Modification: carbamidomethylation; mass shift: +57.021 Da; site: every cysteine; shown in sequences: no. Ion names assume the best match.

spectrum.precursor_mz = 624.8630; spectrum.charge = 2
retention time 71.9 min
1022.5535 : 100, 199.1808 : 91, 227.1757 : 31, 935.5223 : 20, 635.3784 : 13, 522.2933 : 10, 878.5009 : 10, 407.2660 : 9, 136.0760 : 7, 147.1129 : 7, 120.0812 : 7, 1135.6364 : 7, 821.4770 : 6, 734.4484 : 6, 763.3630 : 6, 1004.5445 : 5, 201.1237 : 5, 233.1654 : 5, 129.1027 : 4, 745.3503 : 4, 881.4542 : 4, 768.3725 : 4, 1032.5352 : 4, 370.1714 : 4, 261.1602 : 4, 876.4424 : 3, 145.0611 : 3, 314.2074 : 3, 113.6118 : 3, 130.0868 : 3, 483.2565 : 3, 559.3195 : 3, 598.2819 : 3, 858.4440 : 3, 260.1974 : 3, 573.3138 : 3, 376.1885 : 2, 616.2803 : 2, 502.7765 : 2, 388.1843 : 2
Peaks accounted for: {"y1": 147.1129, "y2": 260.1974, "y3": 407.2660, "y4": 522.2933, "y5": 635.3784, "y6": 734.4484, "y7": 821.4770, "y8": 878.5009, "y9": 935.5223, "y10": 1022.5535, "y11": 1135.6364, "b2": 227.1757, "b3": 314.2074, "y1-H2O": 129.1027, "y1-NH3": 130.0868, "y10-H2O": 1004.5445, "y10-H2O^2": 502.7765, "y11-H2O^2": 559.3195, "a2": 199.1808, "int SG": 145.0611, "int LS": 201.1237, "int FI-CO": 233.1654, "int FI": 261.1602, "int LDF": 376.1885, "imm(F)": 120.0812}
Best candidate: LLSGGSVLDFIK
Confidence: 99%
Mods: none
Chemical formula: C58H97N13O17
Precursor error: -0.9 ppm
Matched intensity: 87%
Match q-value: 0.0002
Organism: Danio rerio
Order taken from the database: none

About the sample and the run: Organism: Danio rerio. Recorded for this sample: material: gastrointestinal tract. Peptides were produced with trypsin as the protease. Which instrument and fragmentation? Q Exactive HF and HCD.